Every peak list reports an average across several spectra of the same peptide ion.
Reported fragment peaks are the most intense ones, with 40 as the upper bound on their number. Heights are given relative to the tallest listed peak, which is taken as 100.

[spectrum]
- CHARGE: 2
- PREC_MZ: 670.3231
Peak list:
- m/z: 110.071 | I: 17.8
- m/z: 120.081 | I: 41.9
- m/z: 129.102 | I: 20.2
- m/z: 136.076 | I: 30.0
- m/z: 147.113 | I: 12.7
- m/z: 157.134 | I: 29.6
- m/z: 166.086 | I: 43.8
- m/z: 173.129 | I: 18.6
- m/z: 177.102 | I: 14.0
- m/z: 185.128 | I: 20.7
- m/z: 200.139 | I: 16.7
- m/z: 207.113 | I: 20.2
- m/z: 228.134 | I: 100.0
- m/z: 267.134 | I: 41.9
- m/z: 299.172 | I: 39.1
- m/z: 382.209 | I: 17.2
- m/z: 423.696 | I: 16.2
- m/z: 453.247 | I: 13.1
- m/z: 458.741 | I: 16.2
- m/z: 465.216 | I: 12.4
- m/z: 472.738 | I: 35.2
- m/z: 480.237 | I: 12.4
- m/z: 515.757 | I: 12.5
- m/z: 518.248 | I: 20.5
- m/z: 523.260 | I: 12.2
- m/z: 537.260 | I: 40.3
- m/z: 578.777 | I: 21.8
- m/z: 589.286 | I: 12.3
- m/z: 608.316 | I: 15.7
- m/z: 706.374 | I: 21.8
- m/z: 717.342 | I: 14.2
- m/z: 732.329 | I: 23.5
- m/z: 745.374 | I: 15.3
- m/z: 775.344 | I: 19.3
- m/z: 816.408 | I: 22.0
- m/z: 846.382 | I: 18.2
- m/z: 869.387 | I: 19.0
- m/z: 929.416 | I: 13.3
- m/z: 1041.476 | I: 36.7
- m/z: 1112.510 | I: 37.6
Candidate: [Carbamyl]-AIATAHHAQETF
Assignment confidence: 0.99
Modified residues: carbamylation on the N-terminus | Chemical formula: C58H86N18O19 | Calculated mass: 1338.6317 Da | From protein: Anthranilate synthase component 1 (trpE, P00895)
Peaks accounted for: 110.071: Imm-H, 120.081: Imm-F, 157.134: internal-IA-CO, 166.086: y1, 185.128: internal-IA, 200.139: a2, 228.134: b2, 267.134: y2, 299.172: b3, 382.209: b4-H2O, 453.247: b5-H2O, 472.738: b9++, 537.260: b10++, 578.777: b11-H2O++, 608.316: b6, 732.329: y6, 745.374: b7, 816.408: b8, 869.387: y7, 1041.476: y9, 1112.510: y10

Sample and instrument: Derived from Escherichia coli. Fragmentation method: HCD.